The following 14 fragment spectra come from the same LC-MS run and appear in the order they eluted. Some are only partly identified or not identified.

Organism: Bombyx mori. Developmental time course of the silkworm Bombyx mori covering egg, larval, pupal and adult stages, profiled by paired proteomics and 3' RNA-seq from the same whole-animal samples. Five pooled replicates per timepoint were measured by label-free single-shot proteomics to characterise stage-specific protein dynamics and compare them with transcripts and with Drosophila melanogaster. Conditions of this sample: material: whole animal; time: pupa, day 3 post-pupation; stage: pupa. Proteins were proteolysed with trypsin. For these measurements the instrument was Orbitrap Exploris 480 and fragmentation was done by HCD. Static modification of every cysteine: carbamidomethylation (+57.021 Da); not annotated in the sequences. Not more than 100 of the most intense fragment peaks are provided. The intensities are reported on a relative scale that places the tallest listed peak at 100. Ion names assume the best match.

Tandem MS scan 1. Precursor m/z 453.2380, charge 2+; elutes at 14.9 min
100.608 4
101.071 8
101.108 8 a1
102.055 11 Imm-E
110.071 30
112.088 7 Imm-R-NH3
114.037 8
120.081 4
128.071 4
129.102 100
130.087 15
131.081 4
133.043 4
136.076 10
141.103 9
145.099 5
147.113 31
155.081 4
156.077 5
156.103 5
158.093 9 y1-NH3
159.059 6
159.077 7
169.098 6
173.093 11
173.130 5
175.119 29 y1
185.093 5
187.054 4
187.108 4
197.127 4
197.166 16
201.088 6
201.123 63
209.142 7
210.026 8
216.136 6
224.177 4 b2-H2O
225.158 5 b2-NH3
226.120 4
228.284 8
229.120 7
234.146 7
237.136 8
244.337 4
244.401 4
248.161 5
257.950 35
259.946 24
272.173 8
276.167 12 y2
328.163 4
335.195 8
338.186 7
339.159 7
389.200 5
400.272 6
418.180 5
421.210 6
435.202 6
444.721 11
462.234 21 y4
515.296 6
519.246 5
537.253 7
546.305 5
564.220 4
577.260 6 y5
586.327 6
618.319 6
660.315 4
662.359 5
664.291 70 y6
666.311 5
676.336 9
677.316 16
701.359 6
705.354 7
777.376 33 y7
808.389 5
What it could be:
- KISDGETR | near certain, 98%
Modified residues: none | Calculated mass: 904.4614 Da | Precursor error: +0.0 ppm | Measured neutral mass: 904.461 Da | Residues whose order the peaks leave open: G5-E6

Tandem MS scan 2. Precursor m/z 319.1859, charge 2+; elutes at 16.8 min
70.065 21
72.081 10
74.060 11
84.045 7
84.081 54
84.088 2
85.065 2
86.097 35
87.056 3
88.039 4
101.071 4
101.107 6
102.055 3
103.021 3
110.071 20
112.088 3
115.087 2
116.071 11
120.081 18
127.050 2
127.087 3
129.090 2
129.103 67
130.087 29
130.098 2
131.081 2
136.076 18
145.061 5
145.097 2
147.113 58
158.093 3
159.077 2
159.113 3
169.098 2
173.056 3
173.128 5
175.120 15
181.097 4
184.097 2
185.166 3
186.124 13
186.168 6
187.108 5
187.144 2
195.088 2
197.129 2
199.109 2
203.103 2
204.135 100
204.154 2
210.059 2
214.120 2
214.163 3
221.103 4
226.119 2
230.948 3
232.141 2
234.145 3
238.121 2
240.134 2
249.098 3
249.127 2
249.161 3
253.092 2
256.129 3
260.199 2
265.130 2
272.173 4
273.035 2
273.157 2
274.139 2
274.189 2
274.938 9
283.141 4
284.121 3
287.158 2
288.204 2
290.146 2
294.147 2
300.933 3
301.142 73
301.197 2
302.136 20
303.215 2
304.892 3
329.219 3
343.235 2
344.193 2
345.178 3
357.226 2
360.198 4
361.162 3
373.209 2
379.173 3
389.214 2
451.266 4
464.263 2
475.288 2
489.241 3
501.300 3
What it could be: not identified
Measured neutral mass: 636.357 Da

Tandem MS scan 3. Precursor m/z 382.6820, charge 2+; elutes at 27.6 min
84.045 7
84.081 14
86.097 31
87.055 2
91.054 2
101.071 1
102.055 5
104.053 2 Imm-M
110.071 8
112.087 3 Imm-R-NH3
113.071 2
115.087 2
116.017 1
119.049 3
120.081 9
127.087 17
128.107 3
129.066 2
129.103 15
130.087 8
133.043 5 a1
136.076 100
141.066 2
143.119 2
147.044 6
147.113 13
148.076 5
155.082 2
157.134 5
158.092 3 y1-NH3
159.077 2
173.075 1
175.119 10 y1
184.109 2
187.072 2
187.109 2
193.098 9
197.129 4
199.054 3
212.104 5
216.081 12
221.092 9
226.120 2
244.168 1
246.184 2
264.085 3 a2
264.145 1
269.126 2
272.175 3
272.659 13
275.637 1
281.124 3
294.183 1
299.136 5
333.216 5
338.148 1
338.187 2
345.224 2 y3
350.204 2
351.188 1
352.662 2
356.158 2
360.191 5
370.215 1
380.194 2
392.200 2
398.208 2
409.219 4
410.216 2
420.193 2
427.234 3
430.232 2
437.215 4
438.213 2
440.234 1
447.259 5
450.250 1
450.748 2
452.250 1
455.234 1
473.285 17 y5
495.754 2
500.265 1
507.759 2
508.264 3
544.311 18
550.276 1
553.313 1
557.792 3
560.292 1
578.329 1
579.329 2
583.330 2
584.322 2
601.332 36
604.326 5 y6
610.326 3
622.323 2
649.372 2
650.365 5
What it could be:
- CMGAAVR | toss-up, 55%
Measured neutral mass: 763.349 Da
Probably mixed in: YGPNSVK/2 at m/z 382.70, with y1 147.113, b2 221.092, y2 246.184, y3 333.216, y4 447.259, y5 544.311, y6 601.332

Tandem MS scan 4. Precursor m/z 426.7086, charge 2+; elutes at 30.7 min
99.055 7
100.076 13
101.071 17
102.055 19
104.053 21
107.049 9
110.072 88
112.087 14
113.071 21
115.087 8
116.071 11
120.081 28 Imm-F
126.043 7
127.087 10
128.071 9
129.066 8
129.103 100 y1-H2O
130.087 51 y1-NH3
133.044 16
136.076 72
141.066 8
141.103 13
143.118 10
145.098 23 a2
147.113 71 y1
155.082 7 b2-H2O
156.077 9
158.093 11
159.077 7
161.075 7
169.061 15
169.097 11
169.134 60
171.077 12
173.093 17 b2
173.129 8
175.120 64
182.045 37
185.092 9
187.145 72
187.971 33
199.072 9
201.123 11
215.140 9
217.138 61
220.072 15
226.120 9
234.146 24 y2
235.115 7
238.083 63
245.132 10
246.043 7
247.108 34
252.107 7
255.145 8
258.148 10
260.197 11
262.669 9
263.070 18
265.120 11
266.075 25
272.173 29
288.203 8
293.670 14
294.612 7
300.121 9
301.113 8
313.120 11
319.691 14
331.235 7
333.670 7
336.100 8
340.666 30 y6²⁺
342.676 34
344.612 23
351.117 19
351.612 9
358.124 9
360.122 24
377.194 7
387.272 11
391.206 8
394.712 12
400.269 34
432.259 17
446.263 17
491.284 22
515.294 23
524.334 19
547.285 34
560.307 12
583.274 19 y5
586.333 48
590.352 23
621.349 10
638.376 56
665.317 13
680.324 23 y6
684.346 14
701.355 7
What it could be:
- ATPSDFSK | toss-up, 50%
- EYNDALK | long shot, 15%
The fragments do not clearly separate these candidates.
Measured neutral mass: 851.403 Da

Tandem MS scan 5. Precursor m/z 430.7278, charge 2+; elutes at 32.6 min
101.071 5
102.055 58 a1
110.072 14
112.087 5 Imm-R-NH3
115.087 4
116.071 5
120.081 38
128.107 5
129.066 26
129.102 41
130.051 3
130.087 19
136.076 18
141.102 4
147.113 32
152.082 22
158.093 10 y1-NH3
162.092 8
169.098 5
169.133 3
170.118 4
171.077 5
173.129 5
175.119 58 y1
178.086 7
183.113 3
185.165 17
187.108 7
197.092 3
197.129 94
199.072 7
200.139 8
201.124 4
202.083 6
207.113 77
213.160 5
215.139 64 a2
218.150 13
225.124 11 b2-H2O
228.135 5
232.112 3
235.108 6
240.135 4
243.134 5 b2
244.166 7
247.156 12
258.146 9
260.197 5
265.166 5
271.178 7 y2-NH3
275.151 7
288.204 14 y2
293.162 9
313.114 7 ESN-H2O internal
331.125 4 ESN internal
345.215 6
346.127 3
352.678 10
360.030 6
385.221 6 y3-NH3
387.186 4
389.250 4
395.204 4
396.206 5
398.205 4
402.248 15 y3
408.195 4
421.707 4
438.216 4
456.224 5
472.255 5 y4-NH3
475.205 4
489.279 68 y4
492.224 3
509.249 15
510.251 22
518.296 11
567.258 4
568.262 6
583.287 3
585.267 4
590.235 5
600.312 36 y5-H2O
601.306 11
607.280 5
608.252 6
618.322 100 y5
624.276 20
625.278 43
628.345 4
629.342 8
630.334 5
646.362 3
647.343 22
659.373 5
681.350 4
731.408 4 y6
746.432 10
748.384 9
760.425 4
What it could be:
- EIESNIR | very likely, 95%
Modified residues: none | Calculated mass: 859.4399 Da | Precursor error: +1.3 ppm | Measured neutral mass: 859.441 Da | Residues whose order the peaks leave open: none

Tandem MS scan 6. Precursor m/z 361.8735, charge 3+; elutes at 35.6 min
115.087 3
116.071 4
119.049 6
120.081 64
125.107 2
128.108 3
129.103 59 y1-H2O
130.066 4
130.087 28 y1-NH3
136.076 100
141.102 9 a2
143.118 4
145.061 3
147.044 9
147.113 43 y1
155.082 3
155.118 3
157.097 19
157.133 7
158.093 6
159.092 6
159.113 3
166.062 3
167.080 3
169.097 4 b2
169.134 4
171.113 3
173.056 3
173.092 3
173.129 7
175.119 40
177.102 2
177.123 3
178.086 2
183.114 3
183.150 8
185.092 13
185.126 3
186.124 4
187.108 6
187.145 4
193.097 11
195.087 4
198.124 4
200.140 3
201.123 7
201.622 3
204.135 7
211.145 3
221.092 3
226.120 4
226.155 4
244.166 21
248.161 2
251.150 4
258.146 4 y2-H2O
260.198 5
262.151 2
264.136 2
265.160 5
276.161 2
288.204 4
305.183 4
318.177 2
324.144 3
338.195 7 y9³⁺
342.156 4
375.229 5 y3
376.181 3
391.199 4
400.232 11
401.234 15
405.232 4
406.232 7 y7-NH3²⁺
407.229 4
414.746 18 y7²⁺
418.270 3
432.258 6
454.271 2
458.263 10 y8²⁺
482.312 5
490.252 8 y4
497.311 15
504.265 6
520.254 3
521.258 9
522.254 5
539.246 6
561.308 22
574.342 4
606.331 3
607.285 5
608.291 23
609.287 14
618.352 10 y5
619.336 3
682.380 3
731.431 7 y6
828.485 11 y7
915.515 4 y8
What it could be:
- APSPIKDVEK | very likely, 95%
Modified residues: none | Calculated mass: 1082.5972 Da | Precursor error: +1.4 ppm | Measured neutral mass: 1082.599 Da | Residues whose order the peaks leave open: V8-E9

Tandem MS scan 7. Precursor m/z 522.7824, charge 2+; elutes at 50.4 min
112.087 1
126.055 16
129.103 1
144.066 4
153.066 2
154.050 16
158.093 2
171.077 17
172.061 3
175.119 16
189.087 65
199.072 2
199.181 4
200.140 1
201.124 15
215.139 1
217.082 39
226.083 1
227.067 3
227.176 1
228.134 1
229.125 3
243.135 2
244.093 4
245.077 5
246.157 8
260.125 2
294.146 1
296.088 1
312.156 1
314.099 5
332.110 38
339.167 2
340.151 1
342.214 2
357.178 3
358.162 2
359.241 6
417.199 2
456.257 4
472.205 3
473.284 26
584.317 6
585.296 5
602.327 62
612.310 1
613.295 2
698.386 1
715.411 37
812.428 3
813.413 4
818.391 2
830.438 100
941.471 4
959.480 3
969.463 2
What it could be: no confident match
Measured neutral mass: 1043.550 Da
Some peaks fit a peptide that may have been co-isolated: SEDIENLAR/2 at m/z 523.76, with y1 175.119, b2 217.082, y2 246.157, b3 332.110, y3 359.241, y4 473.284, y5 602.327, y6 715.411, y7 830.438, y8 959.480

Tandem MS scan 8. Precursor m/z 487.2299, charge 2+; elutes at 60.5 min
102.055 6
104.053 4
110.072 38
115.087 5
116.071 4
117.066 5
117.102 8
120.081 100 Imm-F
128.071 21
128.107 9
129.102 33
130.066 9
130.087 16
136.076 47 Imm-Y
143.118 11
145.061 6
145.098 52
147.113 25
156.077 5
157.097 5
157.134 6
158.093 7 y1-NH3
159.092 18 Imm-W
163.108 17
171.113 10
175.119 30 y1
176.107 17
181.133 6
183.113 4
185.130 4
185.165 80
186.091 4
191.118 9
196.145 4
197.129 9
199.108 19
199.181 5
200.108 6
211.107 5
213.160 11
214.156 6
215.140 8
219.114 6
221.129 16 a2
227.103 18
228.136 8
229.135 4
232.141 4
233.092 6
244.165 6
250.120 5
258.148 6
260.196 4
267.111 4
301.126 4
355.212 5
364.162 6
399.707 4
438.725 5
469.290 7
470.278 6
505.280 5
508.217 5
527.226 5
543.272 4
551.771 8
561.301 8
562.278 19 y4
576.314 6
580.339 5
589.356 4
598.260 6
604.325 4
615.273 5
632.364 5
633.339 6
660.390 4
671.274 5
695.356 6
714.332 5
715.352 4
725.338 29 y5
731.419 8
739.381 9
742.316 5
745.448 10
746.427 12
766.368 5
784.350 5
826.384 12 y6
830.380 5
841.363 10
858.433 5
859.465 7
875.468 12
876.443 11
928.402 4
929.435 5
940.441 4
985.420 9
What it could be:
- FTYSWNR | likely, 70%
Measured neutral mass: 972.445 Da

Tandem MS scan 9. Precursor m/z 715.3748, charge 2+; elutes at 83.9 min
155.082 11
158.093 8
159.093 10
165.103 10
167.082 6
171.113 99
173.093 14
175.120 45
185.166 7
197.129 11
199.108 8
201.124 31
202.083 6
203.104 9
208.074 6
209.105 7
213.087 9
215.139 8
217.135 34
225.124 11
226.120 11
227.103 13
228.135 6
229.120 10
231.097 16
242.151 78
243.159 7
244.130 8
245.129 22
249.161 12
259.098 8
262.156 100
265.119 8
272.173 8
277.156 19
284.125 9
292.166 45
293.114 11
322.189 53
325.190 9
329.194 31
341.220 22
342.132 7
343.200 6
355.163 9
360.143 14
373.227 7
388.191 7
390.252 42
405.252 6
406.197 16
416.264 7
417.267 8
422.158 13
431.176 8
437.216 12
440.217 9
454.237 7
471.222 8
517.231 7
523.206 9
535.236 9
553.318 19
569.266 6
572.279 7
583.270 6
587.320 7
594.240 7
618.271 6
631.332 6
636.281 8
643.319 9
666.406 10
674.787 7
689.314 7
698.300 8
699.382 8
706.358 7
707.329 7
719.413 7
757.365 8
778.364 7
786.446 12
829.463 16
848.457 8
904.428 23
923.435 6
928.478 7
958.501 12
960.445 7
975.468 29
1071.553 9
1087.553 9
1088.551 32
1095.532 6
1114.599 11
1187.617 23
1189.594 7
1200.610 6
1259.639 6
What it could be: unknown
Measured neutral mass: 1428.735 Da
Some peaks fit a peptide that may have been co-isolated: IQVLAFNAAGDGPR/2 at m/z 714.88, with y1 175.120, b2 242.151, y2 272.173, y3 329.194, b3 341.220, y6 572.279, y7 643.319, b7 786.446, y9 904.428, y10 975.468, y11 1088.551, y12 1187.617

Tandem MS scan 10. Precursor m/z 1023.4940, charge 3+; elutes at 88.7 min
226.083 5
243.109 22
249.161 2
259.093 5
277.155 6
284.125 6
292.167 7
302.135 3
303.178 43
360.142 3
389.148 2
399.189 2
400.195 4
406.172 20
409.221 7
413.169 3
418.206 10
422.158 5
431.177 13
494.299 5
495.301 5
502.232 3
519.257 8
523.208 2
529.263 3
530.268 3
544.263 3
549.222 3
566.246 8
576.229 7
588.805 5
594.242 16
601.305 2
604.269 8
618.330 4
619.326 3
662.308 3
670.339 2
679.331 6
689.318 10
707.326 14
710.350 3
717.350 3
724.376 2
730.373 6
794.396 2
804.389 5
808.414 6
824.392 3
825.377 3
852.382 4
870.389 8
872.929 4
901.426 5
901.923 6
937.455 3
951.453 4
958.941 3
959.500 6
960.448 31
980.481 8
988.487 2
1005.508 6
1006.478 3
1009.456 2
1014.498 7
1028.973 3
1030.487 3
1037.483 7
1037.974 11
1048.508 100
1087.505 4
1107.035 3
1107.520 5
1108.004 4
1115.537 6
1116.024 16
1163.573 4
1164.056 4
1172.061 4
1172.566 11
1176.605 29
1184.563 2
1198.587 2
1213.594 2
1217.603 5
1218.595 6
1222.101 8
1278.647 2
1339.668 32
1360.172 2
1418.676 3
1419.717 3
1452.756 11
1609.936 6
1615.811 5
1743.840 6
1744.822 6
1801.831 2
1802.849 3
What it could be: unidentified
Measured neutral mass: 3067.460 Da

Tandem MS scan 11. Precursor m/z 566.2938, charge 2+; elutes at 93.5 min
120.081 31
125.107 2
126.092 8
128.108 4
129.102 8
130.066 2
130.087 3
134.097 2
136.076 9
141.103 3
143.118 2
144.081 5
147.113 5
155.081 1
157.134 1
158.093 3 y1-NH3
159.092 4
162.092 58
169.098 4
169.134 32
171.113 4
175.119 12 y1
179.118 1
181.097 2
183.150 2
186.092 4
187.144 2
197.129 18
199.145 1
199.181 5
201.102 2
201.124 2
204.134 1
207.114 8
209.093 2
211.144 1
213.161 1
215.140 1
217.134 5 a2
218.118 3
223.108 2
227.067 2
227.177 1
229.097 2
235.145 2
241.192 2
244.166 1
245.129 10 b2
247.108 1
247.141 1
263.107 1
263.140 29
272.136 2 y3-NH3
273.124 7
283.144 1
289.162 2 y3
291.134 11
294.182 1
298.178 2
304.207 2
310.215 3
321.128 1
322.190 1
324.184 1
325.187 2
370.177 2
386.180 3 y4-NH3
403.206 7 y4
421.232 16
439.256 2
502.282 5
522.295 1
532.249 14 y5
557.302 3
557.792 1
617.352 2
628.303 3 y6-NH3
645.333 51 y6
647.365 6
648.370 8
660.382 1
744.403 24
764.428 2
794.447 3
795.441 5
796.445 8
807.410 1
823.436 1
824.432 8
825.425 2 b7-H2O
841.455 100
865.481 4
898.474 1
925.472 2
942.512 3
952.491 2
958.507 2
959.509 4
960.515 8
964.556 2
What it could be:
- MLELLENGGR | likely, 80%
Measured neutral mass: 1130.573 Da

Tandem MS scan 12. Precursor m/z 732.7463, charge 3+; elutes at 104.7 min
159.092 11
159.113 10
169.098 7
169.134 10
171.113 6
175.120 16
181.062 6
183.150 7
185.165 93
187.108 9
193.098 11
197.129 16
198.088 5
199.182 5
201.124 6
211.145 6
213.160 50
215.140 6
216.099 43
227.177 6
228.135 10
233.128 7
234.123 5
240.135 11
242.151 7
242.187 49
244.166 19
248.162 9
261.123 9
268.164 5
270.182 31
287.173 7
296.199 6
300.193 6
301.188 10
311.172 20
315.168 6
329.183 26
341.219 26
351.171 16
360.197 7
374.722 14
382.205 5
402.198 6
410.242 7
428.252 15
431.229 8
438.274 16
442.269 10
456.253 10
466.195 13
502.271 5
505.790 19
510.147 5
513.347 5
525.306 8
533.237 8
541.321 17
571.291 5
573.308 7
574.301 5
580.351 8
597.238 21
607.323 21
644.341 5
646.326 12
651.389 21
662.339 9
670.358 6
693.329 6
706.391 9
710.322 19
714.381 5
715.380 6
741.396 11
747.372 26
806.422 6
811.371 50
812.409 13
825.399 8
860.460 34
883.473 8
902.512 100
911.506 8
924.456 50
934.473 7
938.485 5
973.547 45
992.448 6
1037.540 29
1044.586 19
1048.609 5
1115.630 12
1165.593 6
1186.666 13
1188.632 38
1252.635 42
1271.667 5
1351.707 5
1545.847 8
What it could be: none found
Measured neutral mass: 2195.217 Da
Some peaks fit a peptide that may have been co-isolated: IVSQLLTLMDGM(ox)K/2 at m/z 732.89, with b2 213.160, b3 300.193, y3 351.171, b4 428.252, y4 466.195, y5 597.238, y6 710.322, y7 811.371, y8 924.456, y9 1037.540, y10 1165.593, y11 1252.635

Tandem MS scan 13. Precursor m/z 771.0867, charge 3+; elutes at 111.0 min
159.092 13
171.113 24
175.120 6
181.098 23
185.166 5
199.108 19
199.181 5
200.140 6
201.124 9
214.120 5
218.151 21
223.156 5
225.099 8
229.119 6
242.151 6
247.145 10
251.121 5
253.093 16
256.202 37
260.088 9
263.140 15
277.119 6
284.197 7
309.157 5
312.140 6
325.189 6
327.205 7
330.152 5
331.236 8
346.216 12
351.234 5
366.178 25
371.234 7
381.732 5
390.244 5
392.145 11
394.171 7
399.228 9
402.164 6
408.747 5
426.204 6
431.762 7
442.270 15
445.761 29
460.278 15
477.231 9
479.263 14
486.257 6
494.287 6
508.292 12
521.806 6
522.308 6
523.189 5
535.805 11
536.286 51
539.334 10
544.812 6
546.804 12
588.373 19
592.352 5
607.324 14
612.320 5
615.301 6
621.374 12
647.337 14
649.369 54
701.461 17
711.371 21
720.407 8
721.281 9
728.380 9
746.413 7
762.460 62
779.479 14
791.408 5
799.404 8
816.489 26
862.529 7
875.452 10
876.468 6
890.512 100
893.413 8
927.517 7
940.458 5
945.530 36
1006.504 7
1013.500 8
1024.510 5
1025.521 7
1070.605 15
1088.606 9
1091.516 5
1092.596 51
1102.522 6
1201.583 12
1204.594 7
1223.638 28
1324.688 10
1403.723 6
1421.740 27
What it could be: unidentified
Measured neutral mass: 2310.238 Da

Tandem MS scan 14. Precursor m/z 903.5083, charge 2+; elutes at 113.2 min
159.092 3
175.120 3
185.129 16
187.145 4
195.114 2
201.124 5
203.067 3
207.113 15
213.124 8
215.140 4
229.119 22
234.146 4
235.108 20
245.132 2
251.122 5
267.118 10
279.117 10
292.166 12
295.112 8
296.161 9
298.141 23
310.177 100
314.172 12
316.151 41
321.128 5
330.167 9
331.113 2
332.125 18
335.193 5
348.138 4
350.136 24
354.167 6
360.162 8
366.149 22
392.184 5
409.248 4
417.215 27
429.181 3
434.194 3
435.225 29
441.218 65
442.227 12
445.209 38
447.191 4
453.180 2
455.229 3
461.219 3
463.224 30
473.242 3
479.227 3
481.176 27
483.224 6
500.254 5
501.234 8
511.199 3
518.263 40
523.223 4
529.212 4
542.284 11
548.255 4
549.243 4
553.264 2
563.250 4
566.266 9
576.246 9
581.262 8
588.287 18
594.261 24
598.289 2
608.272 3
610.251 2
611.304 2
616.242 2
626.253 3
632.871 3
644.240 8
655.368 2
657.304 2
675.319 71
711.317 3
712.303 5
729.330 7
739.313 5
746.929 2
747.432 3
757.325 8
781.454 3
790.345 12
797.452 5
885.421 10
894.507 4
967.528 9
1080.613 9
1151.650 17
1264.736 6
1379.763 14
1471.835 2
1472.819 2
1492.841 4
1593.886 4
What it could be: unidentified
Measured neutral mass: 1805.002 Da